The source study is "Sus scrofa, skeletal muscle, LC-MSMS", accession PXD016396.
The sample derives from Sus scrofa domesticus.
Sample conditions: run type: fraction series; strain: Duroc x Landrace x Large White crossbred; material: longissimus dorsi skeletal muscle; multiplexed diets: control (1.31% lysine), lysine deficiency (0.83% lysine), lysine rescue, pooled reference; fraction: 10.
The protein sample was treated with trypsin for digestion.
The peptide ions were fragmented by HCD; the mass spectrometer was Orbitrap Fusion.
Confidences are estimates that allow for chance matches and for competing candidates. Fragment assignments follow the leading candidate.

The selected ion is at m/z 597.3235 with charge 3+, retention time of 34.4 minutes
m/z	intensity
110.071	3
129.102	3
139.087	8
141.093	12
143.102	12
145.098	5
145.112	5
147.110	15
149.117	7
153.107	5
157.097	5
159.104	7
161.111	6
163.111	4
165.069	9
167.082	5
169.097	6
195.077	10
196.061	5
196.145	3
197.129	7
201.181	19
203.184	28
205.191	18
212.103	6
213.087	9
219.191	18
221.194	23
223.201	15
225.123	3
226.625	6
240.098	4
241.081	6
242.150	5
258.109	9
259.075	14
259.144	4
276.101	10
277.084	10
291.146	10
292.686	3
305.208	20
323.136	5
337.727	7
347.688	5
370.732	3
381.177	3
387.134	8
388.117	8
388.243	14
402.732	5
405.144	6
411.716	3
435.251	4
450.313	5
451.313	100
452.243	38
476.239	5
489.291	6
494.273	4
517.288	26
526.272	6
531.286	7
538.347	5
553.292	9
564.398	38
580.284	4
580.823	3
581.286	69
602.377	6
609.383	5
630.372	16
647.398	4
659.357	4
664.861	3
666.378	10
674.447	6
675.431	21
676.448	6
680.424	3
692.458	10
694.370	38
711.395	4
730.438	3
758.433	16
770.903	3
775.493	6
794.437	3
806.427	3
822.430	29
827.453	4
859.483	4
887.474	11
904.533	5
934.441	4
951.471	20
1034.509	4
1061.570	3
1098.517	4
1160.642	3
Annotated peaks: 451.31 y1 | 564.40 y2 | 692.46 y3 | 452.24 b1 | 581.29 b2 | 694.37 b3 | 822.43 b4 | 951.47 b5 | 1098.52 b6 | 674.45 y3-H2O | 675.43 y3-NH3 | 775.49 y4-CH4SO | 904.53 y5-CH4SO | 517.29 b2-CH4SO | 630.37 b3-CH4SO | 758.43 b4-CH4SO | 887.47 b5-CH4SO | 934.44 b5-NH3 | 1034.51 b6-CH4SO | 553.29 a2 | 666.38 a3 | 794.44 a4 | 387.13 internal QEM[Oxidation]-H2O | 405.14 internal QEM[Oxidation]
Assignment: [iTRAQ8plex]-M[Oxidation]EIQEM[Oxidation]QLK[iTRAQ8plex] 0.50; [iTRAQ8plex]-M[Oxidation]ELQEM[Oxidation]QLK[iTRAQ8plex] 0.50